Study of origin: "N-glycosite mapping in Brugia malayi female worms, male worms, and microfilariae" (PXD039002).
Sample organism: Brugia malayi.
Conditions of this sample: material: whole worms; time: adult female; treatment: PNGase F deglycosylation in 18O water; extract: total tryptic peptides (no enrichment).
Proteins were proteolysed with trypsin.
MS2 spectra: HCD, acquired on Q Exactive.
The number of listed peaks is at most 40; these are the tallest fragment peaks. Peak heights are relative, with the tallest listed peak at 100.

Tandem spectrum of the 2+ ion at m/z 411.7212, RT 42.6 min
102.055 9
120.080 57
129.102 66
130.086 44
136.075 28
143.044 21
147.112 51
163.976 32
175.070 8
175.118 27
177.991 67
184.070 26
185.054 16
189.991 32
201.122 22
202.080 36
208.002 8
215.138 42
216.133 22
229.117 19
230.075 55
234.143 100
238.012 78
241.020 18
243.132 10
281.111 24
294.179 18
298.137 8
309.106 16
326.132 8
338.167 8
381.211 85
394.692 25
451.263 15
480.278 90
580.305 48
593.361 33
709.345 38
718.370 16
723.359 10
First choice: NDIVFSK 0.99
PTMs: none | Monoisotopic mass: 821.4283 Da | Mass error: -0.6 ppm | Share of listed intensity explained: 51% | Bonds covered: 5 of 6 | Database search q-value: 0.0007 | Organism: Brugia malayi | Stretches of unproven order: N1-D2
Peak labels:
mz,ion
234.143,y2
480.278,y4
381.211,y3
129.102,y1-H2O
120.080,imm. F
230.075,b2
147.112,y1
130.086,y1-NH3
202.080,a2
593.361,y5
201.122,internal DI-CO
216.133,y2-H2O
229.117,internal DI
326.132,b3-NH3